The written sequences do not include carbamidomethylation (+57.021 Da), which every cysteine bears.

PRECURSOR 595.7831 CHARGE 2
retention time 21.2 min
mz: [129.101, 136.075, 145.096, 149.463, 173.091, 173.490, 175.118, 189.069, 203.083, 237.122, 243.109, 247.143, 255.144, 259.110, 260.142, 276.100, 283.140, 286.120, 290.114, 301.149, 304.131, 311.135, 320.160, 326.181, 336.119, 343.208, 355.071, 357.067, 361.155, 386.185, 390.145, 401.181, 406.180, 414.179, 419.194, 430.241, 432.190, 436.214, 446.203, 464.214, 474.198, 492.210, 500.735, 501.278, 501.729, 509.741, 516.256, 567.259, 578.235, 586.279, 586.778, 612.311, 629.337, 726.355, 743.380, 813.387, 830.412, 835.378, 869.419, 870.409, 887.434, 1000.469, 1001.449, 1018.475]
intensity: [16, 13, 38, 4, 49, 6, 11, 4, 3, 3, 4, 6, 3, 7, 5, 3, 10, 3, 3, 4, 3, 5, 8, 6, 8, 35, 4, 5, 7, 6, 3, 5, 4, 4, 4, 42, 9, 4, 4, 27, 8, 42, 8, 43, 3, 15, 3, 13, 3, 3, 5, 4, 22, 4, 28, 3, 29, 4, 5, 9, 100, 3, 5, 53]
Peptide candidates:
- TAMGSNQASPAR [99%]
Modifications: none
Monoisotopic mass: 1189.5510 Da
Mass error: +0.6 ppm
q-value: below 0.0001
From protein: Protein Niban 1 (Niban1, Q3UW53)
Residues the ladder does not order: T1-A2, P10-A11
What each peak is: 175.12 (y(1)), 343.21 (y(3)), 430.24 (y(4)), 501.28 (y(5)), 629.34 (y(6)), 743.38 (y(7)), 830.41 (y(8)), 887.43 (y(9)), 1018.48 (y(10)), 509.74 (y(10)(2+)), 173.09 (b(2)), 304.13 (b(3)), 361.16 (b(4)), 326.18 (y(3)-NH3), 612.31 (y(6)-NH3), 726.36 (y(7)-NH3), 813.39 (y(8)-NH3), 869.42 (y(9)-H2O), 870.41 (y(9)-NH3), 1000.47 (y(10)-H2O), 1001.45 (y(10)-NH3), 500.74 (y(10)-H2O(2+)), 286.12 (b(3)-H2O), 145.10 (a(2)), 586.78 (parent-H2O(2+)), 189.07 (internal-MG), 203.08 (internal-AM), 243.11 (internal-NQ), 276.10 (internal-MGS), 390.15 (internal-MGSN), 401.18 (internal-SNQA)

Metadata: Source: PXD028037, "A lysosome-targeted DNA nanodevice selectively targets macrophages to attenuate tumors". organism=Mus musculus. Proteins were digested with trypsin. Acquisition details: instrument Orbitrap Fusion Lumos, fragmentation HCD.